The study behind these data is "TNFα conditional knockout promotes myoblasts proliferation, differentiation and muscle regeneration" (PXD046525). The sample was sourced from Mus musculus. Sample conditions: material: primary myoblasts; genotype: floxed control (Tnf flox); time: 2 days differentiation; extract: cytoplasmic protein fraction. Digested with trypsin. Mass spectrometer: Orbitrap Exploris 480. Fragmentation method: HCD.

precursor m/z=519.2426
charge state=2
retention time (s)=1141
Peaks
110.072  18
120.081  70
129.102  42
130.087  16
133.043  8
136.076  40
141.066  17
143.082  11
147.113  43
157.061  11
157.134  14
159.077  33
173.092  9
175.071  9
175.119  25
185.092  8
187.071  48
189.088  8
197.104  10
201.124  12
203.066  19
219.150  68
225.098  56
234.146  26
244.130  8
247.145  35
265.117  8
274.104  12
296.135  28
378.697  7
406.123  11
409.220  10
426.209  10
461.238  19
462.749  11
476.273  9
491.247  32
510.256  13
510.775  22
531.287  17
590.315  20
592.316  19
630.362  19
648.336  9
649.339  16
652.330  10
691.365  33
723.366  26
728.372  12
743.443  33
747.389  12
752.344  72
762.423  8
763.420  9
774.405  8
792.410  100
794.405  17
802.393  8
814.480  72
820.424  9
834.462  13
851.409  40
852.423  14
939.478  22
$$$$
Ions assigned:
147.113	y1+
234.146	y2+
592.316	y5+
752.344	y6+
851.409	y7+
426.209	y7++
187.071	b2+
129.102	y1-H2O+
130.087	y1-NH3+
461.238	y4-NH3+
159.077	a2+
406.123	C[+57.0215]NM internal
133.043	imm C(cam)
Rank 1: GEVC[+57.0215]NMISK (0.99)
Modified residues: carbamidomethylation on C4
Intensity explained: 26%
Bond coverage: 5 of 8
Protein match: Centromere/kinetochore protein zw10 homolog (Zw10, O54692)
Protein's organism: Mus musculus
Likely interfering peptide: VFTTVGSAEK (2+, m/z 519.78): b2+ 247.145, y5+ 491.247, y6+ 590.315, y7+ 691.365, y8+ 792.410, y9+ 939.478